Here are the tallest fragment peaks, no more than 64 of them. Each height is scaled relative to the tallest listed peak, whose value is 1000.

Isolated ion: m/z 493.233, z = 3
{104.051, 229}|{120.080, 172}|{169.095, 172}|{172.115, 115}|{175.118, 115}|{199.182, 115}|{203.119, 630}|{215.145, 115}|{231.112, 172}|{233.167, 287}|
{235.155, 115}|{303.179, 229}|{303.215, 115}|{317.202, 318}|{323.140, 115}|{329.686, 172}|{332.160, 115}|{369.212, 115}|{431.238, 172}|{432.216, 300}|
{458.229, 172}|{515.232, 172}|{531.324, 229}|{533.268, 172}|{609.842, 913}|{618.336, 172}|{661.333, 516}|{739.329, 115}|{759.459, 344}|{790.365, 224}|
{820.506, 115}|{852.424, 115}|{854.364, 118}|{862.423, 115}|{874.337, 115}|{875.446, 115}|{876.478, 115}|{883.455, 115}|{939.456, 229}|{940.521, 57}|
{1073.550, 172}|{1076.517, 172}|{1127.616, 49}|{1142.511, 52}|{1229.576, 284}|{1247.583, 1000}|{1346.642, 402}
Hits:
1) MVNGHSLDSSFQR - 0.99
Calculated mass: 1476.6780 Da
Intensity explained: 36%
Cleavages seen: 8 of 12
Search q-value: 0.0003
What each peak is:
{104.051, 229} M immonium|{120.080, 172} F immonium|{169.095, 172} ?|{172.115, 115} ?|{175.118, 115} y1|{199.182, 115} ?|{203.119, 630} a2|{215.145, 115} ?|{231.112, 172} ?|{233.167, 287} ?|
{235.155, 115} ?|{303.179, 229} y2|{303.215, 115} ?|{317.202, 318} ?|{323.140, 115} ?|{329.686, 172} ?|{332.160, 115} ?|{369.212, 115} ?|{431.238, 172} ?|{432.216, 300} ?|
{458.229, 172} ?|{515.232, 172} ?|{531.324, 229} ?|{533.268, 172} ?|{609.842, 913} ?|{618.336, 172} ?|{661.333, 516} ?|{739.329, 115} y6|{759.459, 344} ?|{790.365, 224} ?|
{820.506, 115} ?|{852.424, 115} y7|{854.364, 118} ?|{862.423, 115} ?|{874.337, 115} ?|{875.446, 115} ?|{876.478, 115} ?|{883.455, 115} ?|{939.456, 229} y8|{940.521, 57} ?|
{1073.550, 172} ?|{1076.517, 172} y9|{1127.616, 49} ?|{1142.511, 52} ?|{1229.576, 284} y11-H2O|{1247.583, 1000} y11|{1346.642, 402} y12

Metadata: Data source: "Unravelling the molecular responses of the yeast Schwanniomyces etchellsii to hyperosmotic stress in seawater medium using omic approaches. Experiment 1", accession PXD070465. Sample details: organism: Schwanniomyces etchellsii; strain: CECT 11406; material: yeast cells. The peptides result from digestion with trypsin. The mass spectrometer used for acquisition was TripleTOF 6600+.